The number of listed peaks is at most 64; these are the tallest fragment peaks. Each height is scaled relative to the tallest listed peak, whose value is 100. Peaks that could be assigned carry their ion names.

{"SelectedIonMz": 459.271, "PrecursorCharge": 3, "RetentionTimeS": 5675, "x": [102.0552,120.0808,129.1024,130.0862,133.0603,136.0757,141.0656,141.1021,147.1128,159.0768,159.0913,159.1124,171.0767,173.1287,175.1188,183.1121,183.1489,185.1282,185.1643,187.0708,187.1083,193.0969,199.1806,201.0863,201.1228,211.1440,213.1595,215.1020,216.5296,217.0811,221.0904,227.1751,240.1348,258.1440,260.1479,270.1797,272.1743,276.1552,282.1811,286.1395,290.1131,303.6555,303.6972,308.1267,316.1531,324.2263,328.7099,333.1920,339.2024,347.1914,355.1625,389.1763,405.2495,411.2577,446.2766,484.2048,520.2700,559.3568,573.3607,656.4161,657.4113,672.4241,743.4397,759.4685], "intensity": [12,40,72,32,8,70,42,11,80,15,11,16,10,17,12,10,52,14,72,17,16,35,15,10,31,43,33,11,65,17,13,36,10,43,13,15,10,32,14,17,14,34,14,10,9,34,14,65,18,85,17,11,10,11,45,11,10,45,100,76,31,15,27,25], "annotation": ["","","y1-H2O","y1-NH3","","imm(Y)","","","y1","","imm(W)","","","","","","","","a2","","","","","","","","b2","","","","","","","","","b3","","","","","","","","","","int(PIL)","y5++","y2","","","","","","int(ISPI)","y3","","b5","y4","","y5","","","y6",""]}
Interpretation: IVGYSISPILWK (confidence 99%)
PTMs: none
Molecular formula: C68H106N14O16
Intensity explained: 39%
Backbone bonds with an ion: 9 of 11
Protein match: DNA topoisomerase 1 (topA, A0AAX1K4Q7)
Residues: 163-174
Species: Streptococcus mutans
Order taken from the database: I1-V2, Y4-S5

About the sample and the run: The biological material was derived from Streptococcus mutans serotype C. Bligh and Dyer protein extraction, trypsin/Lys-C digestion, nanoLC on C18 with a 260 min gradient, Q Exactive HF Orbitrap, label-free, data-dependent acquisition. Conditions of this sample: material: cytoplasmic membrane; medium: Terleckyj defined medium; genotype: wild type. Protein cleavage by trypsin. For these measurements the instrument was Q Exactive HF.